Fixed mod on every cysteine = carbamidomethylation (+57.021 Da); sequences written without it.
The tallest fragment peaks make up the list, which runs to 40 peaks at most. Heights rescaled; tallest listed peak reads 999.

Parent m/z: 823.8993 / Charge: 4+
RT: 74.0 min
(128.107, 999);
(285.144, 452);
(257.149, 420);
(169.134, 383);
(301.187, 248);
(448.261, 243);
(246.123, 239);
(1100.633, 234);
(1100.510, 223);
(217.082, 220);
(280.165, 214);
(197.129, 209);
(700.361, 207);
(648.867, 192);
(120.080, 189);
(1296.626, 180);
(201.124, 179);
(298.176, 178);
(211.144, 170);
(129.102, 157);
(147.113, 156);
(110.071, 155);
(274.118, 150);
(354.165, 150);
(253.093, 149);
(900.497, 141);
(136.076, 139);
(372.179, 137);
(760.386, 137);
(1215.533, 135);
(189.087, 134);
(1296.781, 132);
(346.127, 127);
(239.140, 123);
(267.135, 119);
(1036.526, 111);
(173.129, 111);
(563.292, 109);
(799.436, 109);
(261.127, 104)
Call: (ac)-LESEETMVLEAHDAQGDVPVTVTVHDFPGK, tentative, 60%
Observed mass: 3291.568 Da
Ions assigned: 147.113 y1; 301.187 y3; 448.261 y4; 563.292 y5; 285.144 b2; 372.179 b3; 129.102 y1-H2O; 1036.526 y20-H2O^2; 267.135 b2-H2O; 354.165 b3-H2O; 128.107 a1; 257.149 a2; 169.134 int VP-CO; 173.129 int VT-CO; 189.087 int ES-CO; 197.129 int VP; 201.124 int VT; 217.082 int ES; 253.093 int HD; 280.165 int PVT-H2O; 298.176 int PVT; 346.127 int ESE; 110.071 imm(H); 120.080 imm(F)

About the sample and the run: Origin (species): Homo sapiens. Experimental condition: clinical group: histologically normal; time: adult; material: colon; extract: SDS-PAGE gel protein fractionation; method: gel fractionation, LTQ Orbitrap Elite; fraction: 12. Enzymatic digestion was performed using trypsin. The fragmentation method was HCD.